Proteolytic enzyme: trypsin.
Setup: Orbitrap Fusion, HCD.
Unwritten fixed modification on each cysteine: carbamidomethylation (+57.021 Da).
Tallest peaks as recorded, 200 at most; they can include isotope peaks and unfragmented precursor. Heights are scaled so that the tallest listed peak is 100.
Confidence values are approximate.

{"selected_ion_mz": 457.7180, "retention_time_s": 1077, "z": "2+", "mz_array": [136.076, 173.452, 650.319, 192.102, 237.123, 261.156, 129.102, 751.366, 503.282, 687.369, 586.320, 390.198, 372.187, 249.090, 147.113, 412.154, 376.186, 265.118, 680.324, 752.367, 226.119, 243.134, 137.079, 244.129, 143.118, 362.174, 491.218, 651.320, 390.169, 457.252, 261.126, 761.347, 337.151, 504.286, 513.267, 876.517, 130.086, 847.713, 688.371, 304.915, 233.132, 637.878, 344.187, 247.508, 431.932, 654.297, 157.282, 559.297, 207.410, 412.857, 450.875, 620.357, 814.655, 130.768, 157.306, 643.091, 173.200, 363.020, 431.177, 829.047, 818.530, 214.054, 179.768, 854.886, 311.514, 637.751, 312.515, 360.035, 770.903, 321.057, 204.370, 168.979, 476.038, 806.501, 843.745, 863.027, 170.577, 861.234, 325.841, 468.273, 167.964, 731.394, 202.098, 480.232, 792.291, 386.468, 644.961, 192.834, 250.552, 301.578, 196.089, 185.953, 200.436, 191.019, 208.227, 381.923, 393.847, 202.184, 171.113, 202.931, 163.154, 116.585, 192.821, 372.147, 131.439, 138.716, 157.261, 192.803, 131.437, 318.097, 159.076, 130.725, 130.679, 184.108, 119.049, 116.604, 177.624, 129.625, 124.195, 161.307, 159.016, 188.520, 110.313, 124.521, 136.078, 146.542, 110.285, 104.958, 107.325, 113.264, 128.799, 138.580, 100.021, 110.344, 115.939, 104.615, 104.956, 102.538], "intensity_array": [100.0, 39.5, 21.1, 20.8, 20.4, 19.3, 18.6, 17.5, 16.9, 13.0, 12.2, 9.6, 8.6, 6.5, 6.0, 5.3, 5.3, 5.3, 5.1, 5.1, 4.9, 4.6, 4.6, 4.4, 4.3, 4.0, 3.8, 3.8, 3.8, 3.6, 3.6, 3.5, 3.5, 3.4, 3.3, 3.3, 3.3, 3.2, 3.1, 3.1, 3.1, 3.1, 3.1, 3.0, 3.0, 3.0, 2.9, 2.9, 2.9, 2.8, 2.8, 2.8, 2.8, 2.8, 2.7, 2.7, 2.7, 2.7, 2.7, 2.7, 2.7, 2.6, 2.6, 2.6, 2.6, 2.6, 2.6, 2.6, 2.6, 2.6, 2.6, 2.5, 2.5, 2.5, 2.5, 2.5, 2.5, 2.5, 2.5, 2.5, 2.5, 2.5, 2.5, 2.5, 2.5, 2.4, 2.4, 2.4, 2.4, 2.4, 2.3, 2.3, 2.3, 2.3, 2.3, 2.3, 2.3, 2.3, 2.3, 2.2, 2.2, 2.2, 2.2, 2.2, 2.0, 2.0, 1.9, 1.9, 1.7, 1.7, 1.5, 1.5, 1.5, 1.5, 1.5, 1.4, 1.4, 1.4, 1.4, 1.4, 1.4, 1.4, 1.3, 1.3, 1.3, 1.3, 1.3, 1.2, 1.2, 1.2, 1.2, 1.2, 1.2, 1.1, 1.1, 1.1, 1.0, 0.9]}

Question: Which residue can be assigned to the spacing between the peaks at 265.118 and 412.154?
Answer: The match is methionine (M) with oxidation: gap 147.036, residue mass 147.035.

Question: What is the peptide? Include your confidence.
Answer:
1. YTM(+15.99)IENK | 0.99

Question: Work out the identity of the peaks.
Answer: 147.113 = y1, 261.156 = y2, 390.198 = y3, 503.282 = y4, 650.319 = y5, 751.366 = y6, 376.186 = y6(2+), 265.118 = b2, 412.154 = b3, 129.102 = y1-H2O, 130.086 = y1-NH3, 244.129 = y2-NH3, 372.187 = y3-H2O, 586.320 = y5-CH4SO, 687.369 = y6-CH4SO, 344.187 = y6-CH4SO(2+), 237.123 = a2, 233.132 = int(M(+15.99)I-CO), 243.134 = int(IE), 249.090 = int(TM(+15.99)), 261.126 = int(M(+15.99)I), 362.174 = int(TM(+15.99)I), 390.169 = int(M(+15.99)IE), 491.218 = int(TM(+15.99)IE), 136.076 = immonium Y, 137.079 = immonium Y iso1, 504.286 = y4 iso1, 651.320 = y5 iso1, 688.371 = y6-CH4SO iso1, 752.367 = y6 iso1

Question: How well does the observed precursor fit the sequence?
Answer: Error in ppm: -0.1 (calculated m/z 457.7180).

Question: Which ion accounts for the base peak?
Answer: It is immonium Y at m/z 136.076: the immonium ion of tyrosine.